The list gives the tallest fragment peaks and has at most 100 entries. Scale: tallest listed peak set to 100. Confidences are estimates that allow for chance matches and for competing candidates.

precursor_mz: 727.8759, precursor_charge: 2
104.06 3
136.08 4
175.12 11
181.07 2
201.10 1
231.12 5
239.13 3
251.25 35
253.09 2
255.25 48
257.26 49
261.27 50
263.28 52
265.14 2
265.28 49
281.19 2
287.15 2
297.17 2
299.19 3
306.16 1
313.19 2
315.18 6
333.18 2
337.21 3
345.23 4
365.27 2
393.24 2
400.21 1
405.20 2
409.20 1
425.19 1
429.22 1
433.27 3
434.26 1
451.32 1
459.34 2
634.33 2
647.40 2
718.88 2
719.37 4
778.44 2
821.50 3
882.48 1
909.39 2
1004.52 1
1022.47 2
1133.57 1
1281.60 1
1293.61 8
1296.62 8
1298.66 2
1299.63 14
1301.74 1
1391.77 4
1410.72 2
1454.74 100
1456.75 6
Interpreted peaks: 1454.74 = p+, 175.12 = y1+, 433.27 = b1+, 104.06 = imm(M), 778.44 = b4+, 647.40 = b3+, 1022.47 = y8+, 909.39 = y7+, 306.16 = y2+
Top hit: (tmtpro)-QLTMQNEMR [fairly confident]
Modified residues: a TMTpro tag on the N-terminus; Precursor mass error: +2.1 ppm; Matched intensity: 24%; Backbone bonds with an ion: 6 of 8; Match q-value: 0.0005; Precursor neutral mass: 1453.737 Da; Order not shown by the fragments: Q5-E7

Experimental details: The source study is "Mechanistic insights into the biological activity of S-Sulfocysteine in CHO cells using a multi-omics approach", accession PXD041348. Origin (species): Cricetulus griseus. The study examines how S-sulfocysteine, a cysteine derivative used in feeds, is taken up and metabolized by antibody-producing CHO-K1 GS cells during a fed-batch process. Cells fed cysteine or S-sulfocysteine were sampled over culture days for metabolomics and TMT-based proteomics. These runs are high-pH fractions of one TMT-multiplexed day-10 proteome sample. Sample conditions: run type: fraction series; strain: CHO-K1 GS; material: cells; extract: tryptic peptides, high pH reversed-phase fraction; fraction: fraction 2. Digestion protease: trypsin. Spectrometer: timsTOF Pro.